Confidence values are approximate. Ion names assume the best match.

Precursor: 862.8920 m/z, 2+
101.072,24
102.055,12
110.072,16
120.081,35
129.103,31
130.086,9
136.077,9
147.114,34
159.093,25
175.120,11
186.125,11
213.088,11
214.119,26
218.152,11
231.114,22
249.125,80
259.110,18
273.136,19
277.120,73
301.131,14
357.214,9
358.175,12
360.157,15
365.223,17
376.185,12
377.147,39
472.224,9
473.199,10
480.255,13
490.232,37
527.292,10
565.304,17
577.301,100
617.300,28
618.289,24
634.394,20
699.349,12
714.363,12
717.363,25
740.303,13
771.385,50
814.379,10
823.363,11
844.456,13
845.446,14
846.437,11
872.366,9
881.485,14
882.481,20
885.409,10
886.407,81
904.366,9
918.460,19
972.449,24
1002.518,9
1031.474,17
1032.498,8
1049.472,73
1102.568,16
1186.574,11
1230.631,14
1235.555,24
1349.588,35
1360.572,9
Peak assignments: 147.114 y1 +K | 218.152 y2 +A | 365.223 y3 +F | 480.255 y4 +D | 577.301 y5 +P | 714.363 y6 +H | 771.385 y7 +G | 886.407 y8 +N(deam) | 1049.472 y9 +Y | 1235.555 y10 +W | 618.289 y10++ | 1349.588 y11 +N | 277.120 b2 +EF | 376.185 b3 +V | 490.232 b4 +N | 1360.572 b11 | 129.103 y1-H2O | 130.086 y1-NH3 | 1031.474 y9-H2O | 259.110 b2-H2O | 358.175 b3-H2O | 472.224 b4-H2O | 473.199 b4-NH3 | 102.055 a1 | 249.125 a2 | 186.125 internal VN-CO | 213.088 internal PD | 214.119 internal VN | 273.136 internal NW-CO | 301.131 internal NW | 360.157 internal PDF | 110.072 immonium H | 120.081 immonium F | 136.077 immonium Y | 159.093 immonium W
Putative peptide: EFVNWYN(deam)GHPDFAK (almost certain)
PTMs: deamidation on N7; Chemical formula: C82H105N19O23; Error: +3.7 ppm; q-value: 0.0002; Source protein: Probable NADPH:adrenodoxin oxidoreductase, mitochondrial (ARH1, P48360); Protein positions: 144-157; Order taken from the database: E1-F2

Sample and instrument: The origin of the sample is Saccharomyces cerevisiae. For digestion, trypsin was used. Fragmentation by HCD.